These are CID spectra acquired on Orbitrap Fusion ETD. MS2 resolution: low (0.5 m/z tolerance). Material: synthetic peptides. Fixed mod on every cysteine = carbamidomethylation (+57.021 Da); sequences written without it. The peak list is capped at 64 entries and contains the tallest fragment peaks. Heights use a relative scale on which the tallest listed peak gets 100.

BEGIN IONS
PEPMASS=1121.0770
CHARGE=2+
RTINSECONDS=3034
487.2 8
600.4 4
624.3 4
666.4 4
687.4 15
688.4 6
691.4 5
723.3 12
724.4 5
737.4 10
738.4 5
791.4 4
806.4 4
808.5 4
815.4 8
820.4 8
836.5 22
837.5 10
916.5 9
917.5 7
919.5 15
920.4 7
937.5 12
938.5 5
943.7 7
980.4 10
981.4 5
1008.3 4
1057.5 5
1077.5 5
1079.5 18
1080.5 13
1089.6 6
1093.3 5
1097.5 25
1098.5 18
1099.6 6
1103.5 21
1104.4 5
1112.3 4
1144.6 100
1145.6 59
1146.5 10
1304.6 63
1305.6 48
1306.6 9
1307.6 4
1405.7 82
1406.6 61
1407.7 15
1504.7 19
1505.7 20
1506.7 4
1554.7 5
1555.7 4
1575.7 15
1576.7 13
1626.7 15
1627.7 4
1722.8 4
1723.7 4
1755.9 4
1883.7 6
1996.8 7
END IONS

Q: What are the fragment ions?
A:
y_4: 487.2
y_5 +L: 600.4
y_6 +S: 687.4
y_7 +Q: 815.4
y_8 +T: 916.5
y_10 +PM: 1144.6
y_11 +C: 1304.6
y_12 +T: 1405.7
y_13 +V: 1504.7
y_14 +A: 1575.7
y_15 +F: 1722.8
y_16^2 +Y: 943.7
b_5: 666.4
b_6 +A: 737.4
b_7 +V: 836.5
b_8 +T: 937.5
b_9 +C: 1097.5
b_13: 1554.7
b_8-H2O: 919.5
b_9-H2O: 1079.5
a_7: 808.5
precursor-H2O^2: 1112.3
y_6 isotope: 688.4
b_6 isotope: 738.4
b_7 isotope: 837.5
b_8 isotope: 938.5
b_9-H2O isotope: 1080.5
b_9 isotope: 1098.5
y_10 isotope: 1145.6
y_11 isotope: 1305.6
y_12 isotope: 1406.6
y_13 isotope: 1505.7
b_13 isotope: 1555.7
y_14 isotope: 1576.7
y_15 isotope: 1723.7

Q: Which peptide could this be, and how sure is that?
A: ILEYFAVTCPMTQSLQIAR (99%)

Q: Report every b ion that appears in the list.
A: b5, b6, b7, b8, b9 and b13.

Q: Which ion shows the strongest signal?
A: The annotation at m/z 1144.6 is y_10, which stands for the last 10 residues (PMTQSLQIAR), charge 1+.

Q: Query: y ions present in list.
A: y4, y5, y6, y7, y8, y10, y11, y12, y13, y14, y15 and y16.